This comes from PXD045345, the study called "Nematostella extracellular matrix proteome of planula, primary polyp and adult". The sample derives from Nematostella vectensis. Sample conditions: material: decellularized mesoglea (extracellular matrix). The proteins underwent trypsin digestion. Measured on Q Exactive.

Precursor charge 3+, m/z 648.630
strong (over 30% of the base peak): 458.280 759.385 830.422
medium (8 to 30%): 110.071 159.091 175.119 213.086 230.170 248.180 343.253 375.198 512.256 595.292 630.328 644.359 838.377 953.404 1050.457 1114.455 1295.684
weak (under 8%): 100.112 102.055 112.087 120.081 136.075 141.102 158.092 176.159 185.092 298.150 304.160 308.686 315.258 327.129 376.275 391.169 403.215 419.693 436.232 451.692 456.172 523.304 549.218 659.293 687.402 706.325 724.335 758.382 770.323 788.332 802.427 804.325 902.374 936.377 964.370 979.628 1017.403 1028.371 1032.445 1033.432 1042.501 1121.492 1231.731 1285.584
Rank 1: (tmt)-IDWDAPDNEM(ox)HAER [99%]
Modifications: a TMT 6/10/11-plex tag on the N-terminus and oxidation on M10 | Chemical formula: C79[13C]4H123N22[15N]O29S | Bonds covered: 13 of 13 | Protein's organism: Nematostella vectensis | Measured neutral mass: 1942.868 Da | Stretches of unproven order: none
Peak identities: imm E 102.06, imm H 110.07, imm R-17 112.09, y(1)-17 158.09, imm W 159.09, y(1) 175.12, internal-PD-28 185.09, internal-PD 213.09, intact tag 230.17, y(2) 304.16, a(1) 315.26, internal-PDN 327.13, b(1) 343.25, y(3) 375.20, y(7)-64(2+) 419.69, y(7)(2+) 451.69, internal-PDNE 456.17, b(2) 458.28, y(4) 512.26, y(9)-17(2+) 549.22, y(5)-64 595.29, b(3) 644.36, y(5) 659.29, y(6)-64 724.34, b(4) 759.39, y(6)-18 770.32, y(6) 788.33, a(5) 802.43, b(5) 830.42, y(7)-64 838.38, y(7) 902.37, y(8)-64 953.40, y(8) 1017.40, b(7) 1042.50, y(9)-64 1050.46, y(9) 1114.46, y(10)-64 1121.49, b(9) 1285.58